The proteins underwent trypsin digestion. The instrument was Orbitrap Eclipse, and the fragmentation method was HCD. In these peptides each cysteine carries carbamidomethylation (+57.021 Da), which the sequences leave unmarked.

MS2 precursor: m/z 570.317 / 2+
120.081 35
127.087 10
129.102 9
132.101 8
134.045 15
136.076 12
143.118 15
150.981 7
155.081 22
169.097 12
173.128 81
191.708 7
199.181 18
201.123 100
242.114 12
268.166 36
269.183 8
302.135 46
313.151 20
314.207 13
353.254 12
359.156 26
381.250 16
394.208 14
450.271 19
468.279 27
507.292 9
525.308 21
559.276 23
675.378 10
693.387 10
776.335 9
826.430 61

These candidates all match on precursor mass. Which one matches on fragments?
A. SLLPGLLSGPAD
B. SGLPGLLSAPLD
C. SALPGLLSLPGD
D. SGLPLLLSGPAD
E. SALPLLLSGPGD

Choice A, SLLPGLLSGPAD. b and y ions that find a matching peak: 8 for A, 2 for B, 1 for C, 5 for D and 1 for E.

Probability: 0.99
Matched peaks:
ion	m/z
y1	134.045
y3	302.135
y4	359.156
y6	559.276
y9	826.430
b2	201.123
b3	314.207
b5	468.279
b5-H2O	450.271
a2	173.128
int(PG-CO)	127.087
int(PG)	155.081
int(PA)	169.097
int(SGP)	242.114
int(LPG)	268.166
int(SGPA)	313.151
int(LLPG)	381.250